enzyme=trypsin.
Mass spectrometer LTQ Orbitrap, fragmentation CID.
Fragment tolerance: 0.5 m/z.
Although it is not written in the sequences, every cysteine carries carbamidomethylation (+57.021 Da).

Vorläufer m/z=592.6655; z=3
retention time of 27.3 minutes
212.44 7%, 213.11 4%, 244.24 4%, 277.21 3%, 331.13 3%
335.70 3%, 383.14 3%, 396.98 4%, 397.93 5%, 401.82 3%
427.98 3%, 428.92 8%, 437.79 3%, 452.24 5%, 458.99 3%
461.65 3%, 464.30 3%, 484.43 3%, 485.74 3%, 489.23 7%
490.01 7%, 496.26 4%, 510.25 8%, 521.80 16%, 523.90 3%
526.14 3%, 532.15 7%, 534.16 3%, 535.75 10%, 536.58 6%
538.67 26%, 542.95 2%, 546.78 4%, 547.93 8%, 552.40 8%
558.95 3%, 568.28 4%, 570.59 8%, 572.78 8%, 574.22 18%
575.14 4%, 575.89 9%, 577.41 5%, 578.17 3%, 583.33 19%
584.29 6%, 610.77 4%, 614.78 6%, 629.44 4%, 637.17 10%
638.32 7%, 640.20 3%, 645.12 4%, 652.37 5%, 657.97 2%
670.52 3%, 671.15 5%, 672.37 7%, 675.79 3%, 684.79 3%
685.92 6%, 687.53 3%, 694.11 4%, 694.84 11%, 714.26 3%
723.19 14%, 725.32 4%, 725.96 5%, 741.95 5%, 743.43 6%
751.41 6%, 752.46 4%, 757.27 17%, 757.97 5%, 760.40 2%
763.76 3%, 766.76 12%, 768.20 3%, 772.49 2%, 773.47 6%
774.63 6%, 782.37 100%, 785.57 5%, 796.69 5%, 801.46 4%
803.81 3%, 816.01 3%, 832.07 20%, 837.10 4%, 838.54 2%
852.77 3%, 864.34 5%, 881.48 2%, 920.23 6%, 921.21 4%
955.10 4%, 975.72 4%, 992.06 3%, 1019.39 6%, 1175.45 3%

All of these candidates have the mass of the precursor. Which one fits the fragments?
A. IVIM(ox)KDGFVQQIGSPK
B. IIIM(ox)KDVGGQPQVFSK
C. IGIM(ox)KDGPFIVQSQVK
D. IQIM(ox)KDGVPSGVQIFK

Answer: A
Matched b and y ion counts: 20 for A, 4 for B, 7 for C and 9 for D.

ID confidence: very strong, 99%
Peak identities: 213.11 is b2, 244.24 is y2, 331.13 is y3, 510.25 is b9^2, 521.80 is y10-18^2, 574.22 is b10^2, 583.33 is b5-18, 584.29 is b5-18 13C, 694.84 is b12^2, 723.19 is b13^2, 757.27 is y7, 766.76 is b14^2, 782.37 is y14^2, 832.07 is y15^2